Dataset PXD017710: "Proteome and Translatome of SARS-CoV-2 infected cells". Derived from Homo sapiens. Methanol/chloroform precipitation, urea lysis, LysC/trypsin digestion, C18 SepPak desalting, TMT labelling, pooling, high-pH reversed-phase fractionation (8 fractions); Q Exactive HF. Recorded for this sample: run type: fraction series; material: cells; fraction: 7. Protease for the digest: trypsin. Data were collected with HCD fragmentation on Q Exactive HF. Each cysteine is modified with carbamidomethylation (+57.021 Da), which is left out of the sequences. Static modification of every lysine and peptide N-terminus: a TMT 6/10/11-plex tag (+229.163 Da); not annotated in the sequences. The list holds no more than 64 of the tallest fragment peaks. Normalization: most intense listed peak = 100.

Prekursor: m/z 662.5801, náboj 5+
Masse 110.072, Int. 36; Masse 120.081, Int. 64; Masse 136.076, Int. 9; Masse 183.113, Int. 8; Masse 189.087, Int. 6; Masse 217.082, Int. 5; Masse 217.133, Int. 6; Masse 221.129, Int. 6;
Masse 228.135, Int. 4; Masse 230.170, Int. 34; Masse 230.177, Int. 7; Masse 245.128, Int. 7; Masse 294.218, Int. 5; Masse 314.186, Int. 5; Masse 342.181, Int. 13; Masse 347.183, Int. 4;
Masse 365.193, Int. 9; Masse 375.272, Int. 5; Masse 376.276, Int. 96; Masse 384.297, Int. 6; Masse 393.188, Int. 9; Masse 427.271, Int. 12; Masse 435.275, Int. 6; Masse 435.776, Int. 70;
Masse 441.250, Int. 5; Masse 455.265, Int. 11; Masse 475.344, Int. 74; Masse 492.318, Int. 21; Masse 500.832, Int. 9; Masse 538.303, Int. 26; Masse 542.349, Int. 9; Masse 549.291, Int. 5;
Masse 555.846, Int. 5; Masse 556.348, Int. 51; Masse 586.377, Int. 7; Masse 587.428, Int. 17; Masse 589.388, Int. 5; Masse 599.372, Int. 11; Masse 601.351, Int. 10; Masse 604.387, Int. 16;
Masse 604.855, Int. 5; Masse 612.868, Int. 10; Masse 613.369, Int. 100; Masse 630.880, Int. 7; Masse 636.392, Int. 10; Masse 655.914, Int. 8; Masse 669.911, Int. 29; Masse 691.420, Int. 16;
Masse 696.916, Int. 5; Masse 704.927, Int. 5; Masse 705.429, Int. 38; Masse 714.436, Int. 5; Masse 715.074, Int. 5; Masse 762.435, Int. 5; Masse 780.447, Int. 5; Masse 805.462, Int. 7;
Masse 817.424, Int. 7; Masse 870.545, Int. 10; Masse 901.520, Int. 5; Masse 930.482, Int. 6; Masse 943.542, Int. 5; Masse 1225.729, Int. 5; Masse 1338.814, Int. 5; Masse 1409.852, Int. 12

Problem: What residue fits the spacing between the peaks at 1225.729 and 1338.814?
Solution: A gap of 113.085 fits leucine or isoleucine (L/I), residue mass 113.084.

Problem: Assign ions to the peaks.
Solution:
imm. H 110.07
imm. F 120.08
int SE-CO 189.09
int SE 217.08
int PF-CO 217.13
int NL 228.14
cleaved tag 230.17
int PF 245.13
b1 2+ 294.22
int PPF 342.18
y1 376.28
int PGTH 393.19
b4 2+ 435.78
int PPFI 455.27
y2 475.34
b5 2+ 492.32
b6 2+ 556.35
y3-H2O 586.38
b1 587.43
b13 3+ 601.35
y3 604.39
b7-NH3 2+ 604.86
b7 2+ 613.37
b8 2+ 669.91
y4 691.42
b9-NH3 2+ 696.92
b9 2+ 705.43
b16 3+ 715.07
y5 805.46
b4 870.55
b13 2+ 901.52
b7 1225.73
b8 1338.81
b9 1409.85

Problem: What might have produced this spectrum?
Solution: KPADLQNLAPGTHPPFITFNSEVK
Confidence: almost certain, 99%

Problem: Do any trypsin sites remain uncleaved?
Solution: Missed cleavages: none.

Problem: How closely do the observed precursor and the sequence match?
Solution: The theoretical value, m/z 662.5780, yields a relative error of +3.1 ppm.